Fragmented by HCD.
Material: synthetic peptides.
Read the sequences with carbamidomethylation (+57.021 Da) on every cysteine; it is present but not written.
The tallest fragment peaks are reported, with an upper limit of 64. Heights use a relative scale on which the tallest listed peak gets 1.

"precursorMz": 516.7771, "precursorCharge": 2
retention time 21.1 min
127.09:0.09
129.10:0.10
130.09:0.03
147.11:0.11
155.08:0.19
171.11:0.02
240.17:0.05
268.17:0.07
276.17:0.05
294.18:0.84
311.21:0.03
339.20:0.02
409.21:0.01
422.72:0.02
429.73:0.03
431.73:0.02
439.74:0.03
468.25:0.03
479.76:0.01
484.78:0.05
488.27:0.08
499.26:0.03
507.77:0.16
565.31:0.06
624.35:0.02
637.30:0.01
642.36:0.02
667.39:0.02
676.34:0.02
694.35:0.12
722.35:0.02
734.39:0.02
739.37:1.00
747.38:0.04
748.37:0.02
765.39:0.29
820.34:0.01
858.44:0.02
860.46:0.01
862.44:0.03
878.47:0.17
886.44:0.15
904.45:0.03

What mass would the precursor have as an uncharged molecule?
1031.540 Da [(m/z − 1.00728) × 2].

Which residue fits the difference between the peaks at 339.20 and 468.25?
Between the peaks lies a gap of 129.05, matching glutamate (E), for which the residue mass is 129.04.

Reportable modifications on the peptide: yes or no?
None to report.

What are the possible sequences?
GPLAERDFK, very strong

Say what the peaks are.
a2 = 127.09 | y1-H2O = 129.10 | y1-NH3 = 130.09 | y1 = 147.11 | b2 = 155.08 | a3 = 240.17 | b3 = 268.17 | y2-H2O = 276.17 | y2 = 294.18 | a4 = 311.21 | b4 = 339.20 | y3 = 409.21 | y7(2+) = 439.74 | b5 = 468.25 | y8-NH3(2+) = 479.76 | y8(2+) = 488.27 | p-H2O(2+) = 507.77 | y4 = 565.31 | b6 = 624.35 | y5-H2O = 676.34 | y5 = 694.35 | b7-NH3 = 722.35 | b7 = 739.37 | y6-H2O = 747.38 | y6 = 765.39 | a8 = 858.44 | y7-H2O = 860.46 | y7 = 878.47 | b8 = 886.44

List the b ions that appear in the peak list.
b2, b3, b4, b5, b6, b7 and b8.

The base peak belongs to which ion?
Assignment for m/z 739.37: b7, i.e. the first 7 residues (GPLAERD), charge 1+.

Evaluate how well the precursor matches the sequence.
The mass error is -0.3 ppm, as the calculated m/z is 516.7773.